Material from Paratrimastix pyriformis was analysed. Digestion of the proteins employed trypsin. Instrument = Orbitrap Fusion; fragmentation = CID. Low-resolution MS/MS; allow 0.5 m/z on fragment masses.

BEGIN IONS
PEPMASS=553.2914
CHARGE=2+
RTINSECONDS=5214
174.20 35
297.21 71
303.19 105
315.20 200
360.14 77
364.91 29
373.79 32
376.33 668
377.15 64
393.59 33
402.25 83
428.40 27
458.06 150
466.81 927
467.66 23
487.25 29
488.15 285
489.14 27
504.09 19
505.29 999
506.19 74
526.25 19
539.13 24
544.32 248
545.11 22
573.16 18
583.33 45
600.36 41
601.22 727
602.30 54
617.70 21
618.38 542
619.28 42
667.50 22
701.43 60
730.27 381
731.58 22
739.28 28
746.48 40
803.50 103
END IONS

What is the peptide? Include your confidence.
[+42.0106]-MEGQLEK[+229.1629] [high]

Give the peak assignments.
b1 at 174.20, b2 at 303.19, b3 at 360.14, y4++ at 373.79, y1 at 376.33, y1 M+1 at 377.15, y5++ at 402.25, y6-H2O++ at 458.06, y6++ at 466.81, y2-H2O at 487.25, b4 at 488.15, b4 M+1 at 489.14, y2 at 505.29, y2 M+1 at 506.19, precursor-H2O++ at 544.32, b5-H2O at 583.33, y3-H2O at 600.36, b5 at 601.22, b5 M+1 at 602.30, y3 at 618.38, y3 M+1 at 619.28, b6 at 730.27, y4 at 746.48, y5 at 803.50

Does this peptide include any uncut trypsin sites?
Missed cleavages: none.